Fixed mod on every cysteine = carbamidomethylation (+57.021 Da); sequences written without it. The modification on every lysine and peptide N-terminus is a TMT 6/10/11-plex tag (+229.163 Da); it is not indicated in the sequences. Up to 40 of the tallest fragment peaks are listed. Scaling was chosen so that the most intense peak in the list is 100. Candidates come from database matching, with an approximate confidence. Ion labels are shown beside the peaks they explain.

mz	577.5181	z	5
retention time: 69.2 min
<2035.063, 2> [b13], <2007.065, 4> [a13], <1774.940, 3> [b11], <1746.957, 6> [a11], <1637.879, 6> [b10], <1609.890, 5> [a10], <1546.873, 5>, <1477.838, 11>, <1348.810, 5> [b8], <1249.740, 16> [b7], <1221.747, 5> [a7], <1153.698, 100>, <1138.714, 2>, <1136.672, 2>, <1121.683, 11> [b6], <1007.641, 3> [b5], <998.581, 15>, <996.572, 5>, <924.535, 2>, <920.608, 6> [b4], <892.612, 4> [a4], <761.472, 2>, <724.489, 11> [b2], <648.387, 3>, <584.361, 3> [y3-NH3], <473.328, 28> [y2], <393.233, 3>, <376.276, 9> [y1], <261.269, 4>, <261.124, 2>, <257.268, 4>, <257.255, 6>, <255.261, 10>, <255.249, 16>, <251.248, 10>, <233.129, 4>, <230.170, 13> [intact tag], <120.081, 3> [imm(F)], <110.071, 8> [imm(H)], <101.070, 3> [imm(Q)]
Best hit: HKPVSNQVECHPYFTQPK - 0.99
Modified residues: only the fixed ones; Theoretical neutral mass: 2882.5470 Da; Mass error: +2.5 ppm; Cleavages seen: 11 of 17; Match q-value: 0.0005; Precursor neutral mass: 2882.554 Da; Order not fixed by the main ion series: H1-K2, P3-V4, E9-C10, P12-Y13, F14-Q16

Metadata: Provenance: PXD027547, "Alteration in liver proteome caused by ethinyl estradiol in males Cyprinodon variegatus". Taxonomy: Cyprinodon variegatus. Liver proteins extracted in urea/thiourea/CHAPS by sonication, acetone precipitated, trypsin digested, TMT10-plex labelled, pooled, high-pH reversed-phase fractionated into 8 fractions; nanoLC (EASY-nLC) ESI-MS/MS on LTQ Orbitrap Elite. Sample conditions: run type: fraction series; material: liver; sex: male; TMT mix: 5 ethinyl estradiol 100 ng/L pools and 5 solvent control (DMSO) pools; time: 7 days exposure. Digestion: trypsin. Which instrument? LTQ Orbitrap Elite.